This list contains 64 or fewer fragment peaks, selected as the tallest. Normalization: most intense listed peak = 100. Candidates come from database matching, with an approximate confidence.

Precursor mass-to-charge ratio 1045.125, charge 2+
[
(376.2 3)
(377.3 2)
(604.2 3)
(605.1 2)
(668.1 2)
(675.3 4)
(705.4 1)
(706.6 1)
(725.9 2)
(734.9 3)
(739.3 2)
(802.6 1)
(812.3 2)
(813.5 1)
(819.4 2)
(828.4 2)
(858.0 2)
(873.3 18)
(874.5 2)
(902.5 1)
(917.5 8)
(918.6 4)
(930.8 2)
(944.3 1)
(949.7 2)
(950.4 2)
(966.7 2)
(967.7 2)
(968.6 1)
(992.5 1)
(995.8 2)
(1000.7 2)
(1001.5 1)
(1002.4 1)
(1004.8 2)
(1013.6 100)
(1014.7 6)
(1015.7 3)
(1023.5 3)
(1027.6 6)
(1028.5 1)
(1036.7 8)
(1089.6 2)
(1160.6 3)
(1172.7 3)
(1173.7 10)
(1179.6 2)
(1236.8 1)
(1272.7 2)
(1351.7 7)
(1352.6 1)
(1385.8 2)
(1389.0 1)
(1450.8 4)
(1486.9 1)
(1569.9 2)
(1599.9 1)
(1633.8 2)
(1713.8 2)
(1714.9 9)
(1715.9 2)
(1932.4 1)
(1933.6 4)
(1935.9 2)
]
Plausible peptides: {"[TMT6plex]-DK[TMT6plex]VQAGDVITIDK[TMT6plex]": 0.99}
Mods: a TMT 6/10/11-plex tag on the N-terminus, a TMT 6/10/11-plex tag on K2 and a TMT 6/10/11-plex tag on K13 | Elemental formula: C84[13C]12H164N19[15N]3O28 | Theoretical neutral mass: 2088.2399 Da | Intensity explained: 16% | Protein: RuvB-like 2 (RUVBL2, Q9Y230) | Residues: 185-197 | Protein's organism: Homo sapiens
Fragment assignments:
376.2: y1
604.2: y3
705.4: y4
873.3: y12²⁺
917.5: y6
918.6: y6 iso1
1089.6: y8
1160.6: y9
1172.7: b7

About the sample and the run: Sampled organism(s): Homo sapiens. Experimental condition: fraction: 5. The digest was prepared with trypsin. Spectra were recorded on Orbitrap Fusion Lumos using CID fragmentation. MS2 resolution: low (0.5 m/z tolerance).